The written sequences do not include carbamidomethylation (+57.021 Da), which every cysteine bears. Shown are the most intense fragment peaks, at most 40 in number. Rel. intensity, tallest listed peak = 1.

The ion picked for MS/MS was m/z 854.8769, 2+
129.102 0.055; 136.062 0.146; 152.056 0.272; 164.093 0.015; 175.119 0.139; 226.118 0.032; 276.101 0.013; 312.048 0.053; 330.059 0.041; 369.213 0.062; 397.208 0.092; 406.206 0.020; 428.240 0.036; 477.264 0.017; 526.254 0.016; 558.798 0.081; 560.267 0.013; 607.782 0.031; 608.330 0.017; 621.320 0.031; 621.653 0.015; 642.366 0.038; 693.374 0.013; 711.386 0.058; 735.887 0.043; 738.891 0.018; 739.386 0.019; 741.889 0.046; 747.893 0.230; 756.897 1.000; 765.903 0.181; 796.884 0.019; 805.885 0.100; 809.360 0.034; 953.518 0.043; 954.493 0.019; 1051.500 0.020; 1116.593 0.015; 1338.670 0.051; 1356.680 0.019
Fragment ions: 175.119 y1 | 369.213 a4 | 397.208 b4 | 428.240 y3-18 | 526.254 y9-98^2 | 560.267 b5 | 607.782 y10-98^2 | 642.366 y5-98 | 805.885 p-98^2 | 809.360 y6-98 | 1051.500 y9-98
Best hit: (pyro)-QSVVYGGKS(ph)T(ph)IRDR (high)
Molecular formula: C66H111N21O28P2
Theoretical neutral mass: 1707.7383 Da
Precursor error: +0.6 ppm
Backbone bonds with an ion: 3 of 13
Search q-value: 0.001
Precursor neutral mass: 1707.739 Da

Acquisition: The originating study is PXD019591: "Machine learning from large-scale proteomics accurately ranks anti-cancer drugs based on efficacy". The sample was obtained from Homo sapiens. Proteomic and phosphoproteomic profiling of a panel of AML, esophageal and hepatocellular carcinoma cell lines, each grown in three independent cultures, to train a machine learning model that ranks anti-cancer drugs by efficacy. Runs are basal profiles without drug treatment. Conditions of this sample: material: cancer cell line. The sample was digested using trypsin. Note that the data were acquired on Q Exactive Plus with HCD fragmentation.